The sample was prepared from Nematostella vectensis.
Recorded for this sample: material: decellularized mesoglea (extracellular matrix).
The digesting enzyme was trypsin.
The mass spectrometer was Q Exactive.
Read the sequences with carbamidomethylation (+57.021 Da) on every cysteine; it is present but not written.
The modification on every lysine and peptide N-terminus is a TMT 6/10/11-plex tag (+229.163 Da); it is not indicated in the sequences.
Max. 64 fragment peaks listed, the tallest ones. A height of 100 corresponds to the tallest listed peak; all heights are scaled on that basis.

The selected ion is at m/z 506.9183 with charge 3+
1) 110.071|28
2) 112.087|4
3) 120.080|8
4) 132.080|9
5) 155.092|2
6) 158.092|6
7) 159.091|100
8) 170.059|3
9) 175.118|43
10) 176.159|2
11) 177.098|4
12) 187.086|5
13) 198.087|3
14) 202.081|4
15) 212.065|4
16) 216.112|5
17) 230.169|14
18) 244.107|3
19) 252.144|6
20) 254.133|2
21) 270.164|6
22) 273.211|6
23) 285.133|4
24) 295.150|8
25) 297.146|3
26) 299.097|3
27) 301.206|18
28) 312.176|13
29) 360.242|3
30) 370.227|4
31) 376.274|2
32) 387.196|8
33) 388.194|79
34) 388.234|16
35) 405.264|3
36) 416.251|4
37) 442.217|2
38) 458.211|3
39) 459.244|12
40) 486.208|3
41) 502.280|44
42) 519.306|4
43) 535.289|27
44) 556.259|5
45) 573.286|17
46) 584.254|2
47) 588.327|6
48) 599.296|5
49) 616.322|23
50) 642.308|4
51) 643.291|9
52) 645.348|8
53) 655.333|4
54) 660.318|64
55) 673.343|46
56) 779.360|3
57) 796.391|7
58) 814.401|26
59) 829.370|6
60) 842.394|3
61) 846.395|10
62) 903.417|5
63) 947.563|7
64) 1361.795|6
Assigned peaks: 110.071 is imm(H), 112.087 is imm(R-NH3), 120.080 is imm(F), 158.092 is y1-NH3, 159.091 is imm(W), 175.118 is y1, 202.081 is internal SN, 216.112 is internal GW-CO, 230.169 is intact tag, 244.107 is internal GW, 273.211 is a1, 285.133 is internal FH, 295.150 is y2-NH3, 301.206 is b1, 312.176 is y2, 360.242 is a2, 370.227 is b2-H2O, 388.234 is b2, 442.217 is y3-NH3, 459.244 is y3, 486.208 is internal SNFH, 502.280 is b3, 556.259 is y4-NH3, 573.286 is y4, 588.327 is a4, 599.296 is b4-NH3, 616.322 is b4, 642.308 is y5-H2O, 643.291 is y5-NH3, 645.348 is a5, 655.333 is b5-H2O, 660.318 is y5, 673.343 is b5, 829.370 is y6-NH3, 842.394 is b6-NH3, 846.395 is y6, 903.417 is y7
Best hit: ASNNGWSNFHR
Confidence: firm
Formula: C63[13C]4H96N21[15N]O19
Calculated mass: 1517.7327 Da
Intensity explained: 70%
Bond coverage: 10 of 10
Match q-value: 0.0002
Source protein: Uncharacterized protein (NEMVEDRAFT_v1g208243, A7S831)
Residues: 667-677
Precursor neutral mass: 1517.733 Da
Order not shown by the fragments: none